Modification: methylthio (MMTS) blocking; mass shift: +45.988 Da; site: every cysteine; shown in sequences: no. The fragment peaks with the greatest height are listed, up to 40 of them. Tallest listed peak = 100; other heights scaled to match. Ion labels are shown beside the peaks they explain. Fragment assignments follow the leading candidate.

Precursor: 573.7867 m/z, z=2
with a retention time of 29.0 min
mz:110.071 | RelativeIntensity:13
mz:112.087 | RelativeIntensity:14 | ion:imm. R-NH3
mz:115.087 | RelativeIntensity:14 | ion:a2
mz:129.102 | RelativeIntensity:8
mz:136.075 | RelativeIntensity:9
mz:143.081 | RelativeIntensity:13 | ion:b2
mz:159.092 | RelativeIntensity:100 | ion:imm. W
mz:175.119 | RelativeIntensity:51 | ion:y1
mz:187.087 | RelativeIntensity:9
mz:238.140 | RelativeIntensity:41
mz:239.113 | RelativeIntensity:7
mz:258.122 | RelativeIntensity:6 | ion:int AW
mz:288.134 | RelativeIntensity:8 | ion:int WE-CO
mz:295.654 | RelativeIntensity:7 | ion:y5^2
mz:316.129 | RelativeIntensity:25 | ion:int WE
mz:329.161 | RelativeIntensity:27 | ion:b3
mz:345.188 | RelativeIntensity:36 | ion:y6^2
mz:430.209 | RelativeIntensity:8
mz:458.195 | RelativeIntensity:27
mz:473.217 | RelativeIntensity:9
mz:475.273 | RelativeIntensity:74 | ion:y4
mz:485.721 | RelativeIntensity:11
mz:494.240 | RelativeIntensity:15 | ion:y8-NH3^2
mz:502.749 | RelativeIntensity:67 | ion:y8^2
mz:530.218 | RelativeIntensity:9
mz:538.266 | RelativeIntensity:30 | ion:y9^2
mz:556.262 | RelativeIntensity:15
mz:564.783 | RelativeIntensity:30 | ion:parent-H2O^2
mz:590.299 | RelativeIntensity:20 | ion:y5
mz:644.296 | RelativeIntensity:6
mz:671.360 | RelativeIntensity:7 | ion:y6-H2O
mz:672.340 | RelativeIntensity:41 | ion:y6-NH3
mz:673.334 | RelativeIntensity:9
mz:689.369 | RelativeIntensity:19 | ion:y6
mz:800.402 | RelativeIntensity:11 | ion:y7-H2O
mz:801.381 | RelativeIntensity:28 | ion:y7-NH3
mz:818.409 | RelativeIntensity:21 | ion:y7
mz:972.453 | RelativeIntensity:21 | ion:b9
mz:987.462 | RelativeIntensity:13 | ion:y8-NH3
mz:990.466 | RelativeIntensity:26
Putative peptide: AAWEVDSGRR [firm, 99%]
Elemental formula: C48H75N17O16 | Calculated monoisotopic mass: 1145.5578 Da | Protein match: Medium-chain specific acyl-CoA dehydrogenase, mitochondrial (Acadm, P08503) | Organism: Rattus norvegicus | Precursor neutral mass: 1145.559 Da

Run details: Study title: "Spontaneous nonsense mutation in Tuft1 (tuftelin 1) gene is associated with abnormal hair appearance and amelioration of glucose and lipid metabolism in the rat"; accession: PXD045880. The sample was prepared from Rattus norvegicus. Sample details: strain: BXH6 recombinant inbred; material: liver; genotype: Tuft1 nonsense mutant. Digestion enzyme: trypsin. Setup: Orbitrap Exploris 480, HCD.